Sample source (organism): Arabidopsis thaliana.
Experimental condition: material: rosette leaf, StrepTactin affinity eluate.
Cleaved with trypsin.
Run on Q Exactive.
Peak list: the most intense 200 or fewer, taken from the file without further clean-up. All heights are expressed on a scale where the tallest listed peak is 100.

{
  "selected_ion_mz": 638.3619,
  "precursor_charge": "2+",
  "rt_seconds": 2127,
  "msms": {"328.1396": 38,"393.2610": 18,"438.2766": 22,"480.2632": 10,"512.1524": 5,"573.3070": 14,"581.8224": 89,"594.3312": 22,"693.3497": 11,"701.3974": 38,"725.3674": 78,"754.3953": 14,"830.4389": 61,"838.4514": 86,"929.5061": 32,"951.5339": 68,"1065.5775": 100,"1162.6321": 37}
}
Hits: {"IPNLLMNAYVK": 0.99}
Modified residues: none
Calculated mass: 1274.7057 Da
Error: +2.8 ppm
Backbone bonds with an ion: 6 of 10
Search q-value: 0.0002
Measured neutral mass: 1274.709 Da
Residues the ladder does not order: N7-K11
Peak identities: 1065.5775 y(9)+, 581.8224 y(10)++, 838.4514 y(7)+, 725.3674 y(6)+, 951.5339 y(8)+, 1162.6321 y(10)+, 594.3312 y(5)+, 438.2766 b(4)+, 573.3070 y(10)-NH3++